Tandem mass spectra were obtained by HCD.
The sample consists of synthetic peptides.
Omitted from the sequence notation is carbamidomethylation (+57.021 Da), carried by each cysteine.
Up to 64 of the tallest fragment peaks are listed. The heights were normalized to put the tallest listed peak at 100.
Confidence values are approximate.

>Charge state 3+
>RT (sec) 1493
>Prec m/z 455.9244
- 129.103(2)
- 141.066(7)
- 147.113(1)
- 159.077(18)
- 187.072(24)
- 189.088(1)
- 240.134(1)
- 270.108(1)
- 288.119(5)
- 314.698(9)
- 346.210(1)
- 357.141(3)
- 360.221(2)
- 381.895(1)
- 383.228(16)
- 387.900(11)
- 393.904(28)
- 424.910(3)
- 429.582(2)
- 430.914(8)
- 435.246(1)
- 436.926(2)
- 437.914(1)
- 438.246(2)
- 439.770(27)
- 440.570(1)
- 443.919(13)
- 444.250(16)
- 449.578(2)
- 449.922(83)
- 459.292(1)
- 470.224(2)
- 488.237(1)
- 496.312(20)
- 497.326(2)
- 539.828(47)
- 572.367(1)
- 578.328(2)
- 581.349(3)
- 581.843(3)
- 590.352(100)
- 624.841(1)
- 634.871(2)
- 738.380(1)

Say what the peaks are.
314.698 y5 2+ | 383.228 y6 2+ +H | 439.770 y7 2+ +L | 496.312 y8 2+ +L | 539.828 y9 2+ +S | 360.221 y9 3+ | 590.352 y10 2+ +T | 393.904 y10 3+ | 187.072 b2 +GE | 288.119 b3 +T | 488.237 b5 +SL | 738.380 b7 +LH | 581.349 y10-H2O 2+ | 581.843 y10-NH3 2+ | 270.108 b3-H2O | 357.141 b4-H2O | 470.224 b5-H2O | 159.077 a2 | 449.922 prec-H2O 3+ | 189.088 internal TS

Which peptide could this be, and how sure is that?
GETSLLHPRLSR
Assignment confidence: very strong